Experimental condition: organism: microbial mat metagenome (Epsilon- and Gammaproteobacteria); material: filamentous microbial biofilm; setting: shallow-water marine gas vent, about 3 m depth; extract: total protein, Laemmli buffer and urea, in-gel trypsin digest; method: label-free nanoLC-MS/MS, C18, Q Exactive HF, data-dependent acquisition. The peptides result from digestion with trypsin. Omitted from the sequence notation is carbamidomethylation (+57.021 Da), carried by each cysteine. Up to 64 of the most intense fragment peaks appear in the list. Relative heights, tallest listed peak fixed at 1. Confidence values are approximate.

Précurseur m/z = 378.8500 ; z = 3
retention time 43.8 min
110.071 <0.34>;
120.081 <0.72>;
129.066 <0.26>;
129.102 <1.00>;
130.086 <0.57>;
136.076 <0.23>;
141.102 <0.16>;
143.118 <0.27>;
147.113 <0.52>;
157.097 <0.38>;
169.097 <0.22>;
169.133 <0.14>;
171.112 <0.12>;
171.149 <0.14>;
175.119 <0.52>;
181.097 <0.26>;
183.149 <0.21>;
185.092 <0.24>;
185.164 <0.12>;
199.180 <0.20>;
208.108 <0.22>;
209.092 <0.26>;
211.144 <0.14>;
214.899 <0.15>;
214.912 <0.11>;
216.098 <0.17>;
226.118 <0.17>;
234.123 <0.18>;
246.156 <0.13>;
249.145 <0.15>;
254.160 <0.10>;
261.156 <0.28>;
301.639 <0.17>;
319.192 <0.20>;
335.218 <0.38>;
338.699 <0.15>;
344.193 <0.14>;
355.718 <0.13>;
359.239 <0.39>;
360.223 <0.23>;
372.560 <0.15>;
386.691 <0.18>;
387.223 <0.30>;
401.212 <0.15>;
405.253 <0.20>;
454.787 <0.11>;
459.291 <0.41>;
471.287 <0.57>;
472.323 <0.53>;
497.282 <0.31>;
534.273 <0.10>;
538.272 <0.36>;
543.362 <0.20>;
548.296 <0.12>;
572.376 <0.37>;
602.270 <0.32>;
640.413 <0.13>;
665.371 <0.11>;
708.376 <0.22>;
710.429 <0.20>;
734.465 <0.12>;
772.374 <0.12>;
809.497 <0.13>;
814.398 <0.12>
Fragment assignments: 147.113 (y1); 602.270 (y5); 301.639 (y5++); 772.374 (y7); 386.691 (y7++); 216.098 (b2); 129.102 (y1-H2O); 130.086 (y1-NH3); 344.193 (y3-CH4SO); 538.272 (y5-CH4SO); 708.376 (y7-CH4SO); 110.071 (immonium H); 120.081 (immonium F)
Best hit: TNFGIGHNM(+15.99)K
Assignment confidence: good, 90%
Modifications: oxidation on M9
Chemical formula: C48H75N15O15S
Calculated monoisotopic mass: 1133.5288 Da
Measured neutral mass: 1133.528 Da
Likely co-fragmented peptide: RPKDPALIAR/3 at m/z 379.57, with 175.119 (y1); 246.156 (y2); 254.160 (b2); 359.239 (y3); 472.323 (y4); 497.282 (b4); 543.362 (y5); 640.413 (y6); 665.371 (b6)